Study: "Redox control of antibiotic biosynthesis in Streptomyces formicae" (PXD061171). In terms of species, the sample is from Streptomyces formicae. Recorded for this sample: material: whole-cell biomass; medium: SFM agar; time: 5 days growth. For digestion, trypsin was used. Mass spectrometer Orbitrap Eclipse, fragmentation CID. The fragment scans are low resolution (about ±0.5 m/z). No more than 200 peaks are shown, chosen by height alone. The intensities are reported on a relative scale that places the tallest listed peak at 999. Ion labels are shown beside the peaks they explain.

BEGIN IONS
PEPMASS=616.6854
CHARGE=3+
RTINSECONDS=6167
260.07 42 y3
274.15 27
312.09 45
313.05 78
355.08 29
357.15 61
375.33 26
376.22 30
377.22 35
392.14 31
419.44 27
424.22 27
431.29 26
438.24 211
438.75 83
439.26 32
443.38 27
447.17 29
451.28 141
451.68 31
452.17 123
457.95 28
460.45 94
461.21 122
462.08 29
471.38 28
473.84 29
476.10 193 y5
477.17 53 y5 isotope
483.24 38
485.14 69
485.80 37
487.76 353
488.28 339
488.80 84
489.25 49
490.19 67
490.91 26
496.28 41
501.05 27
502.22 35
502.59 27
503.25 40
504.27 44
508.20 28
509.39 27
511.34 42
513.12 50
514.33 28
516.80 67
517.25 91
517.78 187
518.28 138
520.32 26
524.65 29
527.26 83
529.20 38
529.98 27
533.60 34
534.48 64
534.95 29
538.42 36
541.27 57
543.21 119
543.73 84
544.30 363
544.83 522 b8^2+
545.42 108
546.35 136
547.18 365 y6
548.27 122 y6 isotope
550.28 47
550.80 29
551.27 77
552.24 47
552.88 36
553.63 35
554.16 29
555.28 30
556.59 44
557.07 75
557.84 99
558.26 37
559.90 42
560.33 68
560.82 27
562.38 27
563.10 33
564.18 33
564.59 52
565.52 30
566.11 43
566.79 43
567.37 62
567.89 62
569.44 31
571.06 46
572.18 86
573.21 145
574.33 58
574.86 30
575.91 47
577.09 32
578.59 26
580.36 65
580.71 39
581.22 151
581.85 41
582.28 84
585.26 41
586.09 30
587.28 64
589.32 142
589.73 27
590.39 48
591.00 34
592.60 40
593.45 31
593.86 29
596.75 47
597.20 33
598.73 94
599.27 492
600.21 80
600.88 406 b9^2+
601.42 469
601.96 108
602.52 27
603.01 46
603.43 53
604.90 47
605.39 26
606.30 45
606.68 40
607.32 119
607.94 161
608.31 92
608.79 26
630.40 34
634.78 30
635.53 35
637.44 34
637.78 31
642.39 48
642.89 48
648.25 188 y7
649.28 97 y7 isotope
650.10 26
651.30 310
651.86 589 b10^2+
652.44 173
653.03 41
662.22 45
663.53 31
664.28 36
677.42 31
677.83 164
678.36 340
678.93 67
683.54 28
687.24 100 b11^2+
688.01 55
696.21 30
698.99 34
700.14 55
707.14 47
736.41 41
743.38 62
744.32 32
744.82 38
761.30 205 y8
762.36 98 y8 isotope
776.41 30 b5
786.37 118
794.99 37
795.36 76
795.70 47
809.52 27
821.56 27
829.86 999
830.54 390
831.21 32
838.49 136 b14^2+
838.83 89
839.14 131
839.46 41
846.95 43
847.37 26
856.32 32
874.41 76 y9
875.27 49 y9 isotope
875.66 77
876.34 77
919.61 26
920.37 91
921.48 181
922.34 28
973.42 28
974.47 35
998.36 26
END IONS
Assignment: (tmtpro)-FPAVGVVLITADTSPG
Posterior probability: 90%
PTMs: a TMTpro tag on the N-terminus
Elemental formula: C79[13C]7H139N17[15N]2O25
Monoisotopic mass: 1847.0365 Da
Intensity explained: 19%
Protein: Putative septum site-determining protein (KY5_5138, A0A291QF65)
Protein positions: 81-96
Observed mass: 1847.034 Da
Cleavage: one end was not made by the enzyme